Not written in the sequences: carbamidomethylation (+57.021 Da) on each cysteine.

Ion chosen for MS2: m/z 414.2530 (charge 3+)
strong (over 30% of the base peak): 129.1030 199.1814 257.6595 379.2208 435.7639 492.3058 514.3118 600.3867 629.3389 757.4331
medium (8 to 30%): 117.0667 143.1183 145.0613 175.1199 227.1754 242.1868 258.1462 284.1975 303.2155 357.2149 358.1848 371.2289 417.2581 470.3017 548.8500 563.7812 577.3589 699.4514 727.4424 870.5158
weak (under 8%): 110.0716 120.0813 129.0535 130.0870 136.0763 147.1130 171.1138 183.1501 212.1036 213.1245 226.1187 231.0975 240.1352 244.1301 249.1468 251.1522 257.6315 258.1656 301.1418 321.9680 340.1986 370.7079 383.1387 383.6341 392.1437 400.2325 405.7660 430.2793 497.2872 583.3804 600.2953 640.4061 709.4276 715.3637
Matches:
  SGLLIKDPNKR, almost certain
Molecular formula: C54H97N17O16 | Mass error: +5.8 ppm | Bonds covered: 10 of 10 | Order not shown by the fragments: none
Identified fragments:
514.3118  y4
257.6595  y4²⁺
492.3058  y8²⁺
435.7639  y7²⁺
379.2208  y6²⁺
757.4331  y6
629.3389  y5
199.1814  internal-LL-CO
258.1462  b3
175.1199  y1
577.3589  y10²⁺
727.4424  b7
417.2581  y3
548.8500  y9²⁺
145.0613  b2
227.1754  internal-LL
117.0667  a2
470.3017  internal-LIKD
284.1975  internal-GLL
870.5158  y7
143.1183  internal-GL-CO
242.1868  internal-IK
357.2149  internal-IKD
371.2289  b4
303.2155  y2
244.1301  internal-KD
249.1468  y4-NH3²⁺
171.1138  internal-GL
400.2325  y3-NH3
370.7079  y6-NH3²⁺
709.4276  b7-H2O
497.2872  y4-NH3
340.1986  internal-PNK
212.1036  internal-PN
240.1352  b3-H2O

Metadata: Taxonomy: Homo sapiens. The data were collected using HCD fragmentation.